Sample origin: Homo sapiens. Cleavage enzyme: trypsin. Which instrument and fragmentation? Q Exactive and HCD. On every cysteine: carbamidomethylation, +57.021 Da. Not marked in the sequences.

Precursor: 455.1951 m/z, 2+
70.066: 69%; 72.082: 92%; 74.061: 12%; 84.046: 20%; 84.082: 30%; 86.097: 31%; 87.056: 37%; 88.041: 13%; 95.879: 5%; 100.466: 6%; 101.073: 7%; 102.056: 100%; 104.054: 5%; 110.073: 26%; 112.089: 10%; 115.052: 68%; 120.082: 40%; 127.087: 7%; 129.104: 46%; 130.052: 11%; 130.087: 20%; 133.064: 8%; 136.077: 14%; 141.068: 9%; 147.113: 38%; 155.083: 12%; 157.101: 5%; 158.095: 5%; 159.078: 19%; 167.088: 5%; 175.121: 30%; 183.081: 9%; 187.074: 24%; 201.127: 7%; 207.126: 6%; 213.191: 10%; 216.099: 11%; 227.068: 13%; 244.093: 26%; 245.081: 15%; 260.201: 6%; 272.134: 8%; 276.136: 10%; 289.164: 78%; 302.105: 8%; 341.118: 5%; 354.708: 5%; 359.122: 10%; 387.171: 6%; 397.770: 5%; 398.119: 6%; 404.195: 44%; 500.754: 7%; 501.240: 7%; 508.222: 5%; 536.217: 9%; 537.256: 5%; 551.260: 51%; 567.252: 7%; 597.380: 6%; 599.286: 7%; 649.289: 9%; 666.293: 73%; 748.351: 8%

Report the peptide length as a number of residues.
Length: 8 residues.

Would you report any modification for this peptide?
Modifications to report: none.

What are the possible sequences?
GGEDFDNR
Posterior probability: 99%

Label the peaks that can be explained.
84.046 = Imm-E-H2O; 87.056 = a2; 88.041 = Imm-D; 102.056 = Imm-E; 112.089 = Imm-R-NH3; 115.052 = b2; 120.082 = Imm-F; 158.095 = y1-NH3; 175.121 = y1; 216.099 = a3; 244.093 = b3; 272.134 = y2-NH3; 276.136 = y4++; 289.164 = y2; 302.105 = int(GED); 341.118 = b4-H2O; 359.122 = b4; 387.171 = y3-NH3; 404.195 = y3; 551.260 = y4; 666.293 = y5

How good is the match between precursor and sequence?
Taking 455.1885 as the calculated m/z, the error equals +14.5 ppm.